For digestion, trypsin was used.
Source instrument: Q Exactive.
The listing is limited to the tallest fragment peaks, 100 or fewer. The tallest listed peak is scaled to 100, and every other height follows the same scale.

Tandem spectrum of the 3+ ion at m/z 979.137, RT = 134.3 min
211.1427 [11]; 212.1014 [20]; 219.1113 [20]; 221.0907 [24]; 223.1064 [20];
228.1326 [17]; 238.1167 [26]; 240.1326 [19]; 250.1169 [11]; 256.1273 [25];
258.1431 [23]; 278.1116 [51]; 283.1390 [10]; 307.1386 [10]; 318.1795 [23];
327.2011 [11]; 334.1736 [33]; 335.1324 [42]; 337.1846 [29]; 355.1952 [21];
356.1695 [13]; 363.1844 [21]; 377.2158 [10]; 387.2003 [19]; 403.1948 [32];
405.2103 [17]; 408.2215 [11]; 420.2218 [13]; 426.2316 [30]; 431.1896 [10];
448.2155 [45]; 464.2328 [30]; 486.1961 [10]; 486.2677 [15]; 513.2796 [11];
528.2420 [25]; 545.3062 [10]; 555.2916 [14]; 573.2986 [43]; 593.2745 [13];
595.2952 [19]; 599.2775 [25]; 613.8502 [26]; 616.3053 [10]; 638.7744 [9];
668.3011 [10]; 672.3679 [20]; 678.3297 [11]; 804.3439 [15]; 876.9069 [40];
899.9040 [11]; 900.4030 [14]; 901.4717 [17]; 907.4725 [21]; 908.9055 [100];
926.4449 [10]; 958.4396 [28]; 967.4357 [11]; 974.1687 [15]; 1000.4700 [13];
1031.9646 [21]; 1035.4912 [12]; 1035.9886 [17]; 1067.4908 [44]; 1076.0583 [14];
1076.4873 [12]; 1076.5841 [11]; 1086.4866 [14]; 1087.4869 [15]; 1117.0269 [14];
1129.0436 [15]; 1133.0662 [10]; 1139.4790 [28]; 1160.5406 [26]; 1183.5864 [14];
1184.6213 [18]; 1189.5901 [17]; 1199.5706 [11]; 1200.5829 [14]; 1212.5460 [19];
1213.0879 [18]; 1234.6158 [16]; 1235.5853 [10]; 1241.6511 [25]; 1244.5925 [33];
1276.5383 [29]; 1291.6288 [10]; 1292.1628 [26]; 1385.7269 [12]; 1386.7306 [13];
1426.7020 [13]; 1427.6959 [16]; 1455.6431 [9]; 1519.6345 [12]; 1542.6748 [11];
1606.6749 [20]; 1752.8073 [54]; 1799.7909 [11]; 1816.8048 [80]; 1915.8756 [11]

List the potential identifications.
IGYNPASVAFVPISGWHGDNM(ox)LETSEK [99%]

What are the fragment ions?
y3 at 363.1844, y4 at 464.2328, y5 at 593.2745, y8 at 967.4357, y10 at 1139.4790, y11 at 1276.5383, y11^2 at 638.7744, y13 at 1519.6345, y14 at 1606.6749, y16 at 1816.8048, y16^2 at 908.9055, y17 at 1915.8756, y17^2 at 958.4396, y18^2 at 1031.9646, y19^2 at 1067.4908, y20^2 at 1117.0269, y21^2 at 1160.5406, y23^2 at 1244.5925, b3 at 334.1736, b4 at 448.2155, b6 at 616.3053, y2-H2O at 258.1431, y11-CH4SO at 1212.5460, y13-CH4SO at 1455.6431, y14-CH4SO at 1542.6748, y16-CH4SO at 1752.8073, y16-NH3 at 1799.7909, y16-CH4SO^2 at 876.9069, y16-H2O^2 at 899.9040, y17-CH4SO^2 at 926.4449, y19-CH4SO^2 at 1035.4912, y23-H2O^2 at 1235.5853, b4-NH3 at 431.1896, b5-NH3 at 528.2420, b6-NH3 at 599.2775, a4 at 420.2218, int PAS-H2O at 238.1167, int PAS at 256.1273, int NPA at 283.1390, int VAF at 318.1795, int GYN at 335.1324, int PASV at 355.1952, int SVAF at 405.2103, int PASVA at 426.2316, int PASVAF at 573.2986, int PISGWH at 678.3297, y16-H2O^2+i at 900.4030, y19-CH4SO^2+i at 1035.9886

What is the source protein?
Elongation factor 1-alpha (LOC115578802, A0A671YVJ2), residues 181 to 207; it is shared, with other genes numbering 1.

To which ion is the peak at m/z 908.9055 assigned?
Ion y16^2 is the peak at m/z 908.9055: the last 16 residues (PISGWHGDNMLETSEK), charge 2+.

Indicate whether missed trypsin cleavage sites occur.
There are none.